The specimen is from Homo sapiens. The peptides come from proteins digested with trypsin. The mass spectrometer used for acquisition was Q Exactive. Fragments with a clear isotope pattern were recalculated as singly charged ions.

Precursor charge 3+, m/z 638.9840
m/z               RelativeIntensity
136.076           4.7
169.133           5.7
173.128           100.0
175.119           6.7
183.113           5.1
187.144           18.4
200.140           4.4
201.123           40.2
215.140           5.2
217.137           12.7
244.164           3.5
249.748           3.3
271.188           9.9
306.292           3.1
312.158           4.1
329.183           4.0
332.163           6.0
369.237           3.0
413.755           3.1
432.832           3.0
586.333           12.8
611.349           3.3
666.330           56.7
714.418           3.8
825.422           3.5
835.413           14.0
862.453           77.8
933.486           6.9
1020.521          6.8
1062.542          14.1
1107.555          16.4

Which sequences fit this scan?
{"TVMLDTFSSAPVPQHER": "confident"}

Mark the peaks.
173.128: a2 | 175.119: y1 | 183.113: b2-H2O | 201.123: b2 | 332.163: b3 | 666.330: y5 | 862.453: y7 | 933.486: y8 | 1020.521: y9 | 1107.555: y10

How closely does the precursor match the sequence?
The error is -0.2 ppm relative to the theoretical m/z of 638.9841.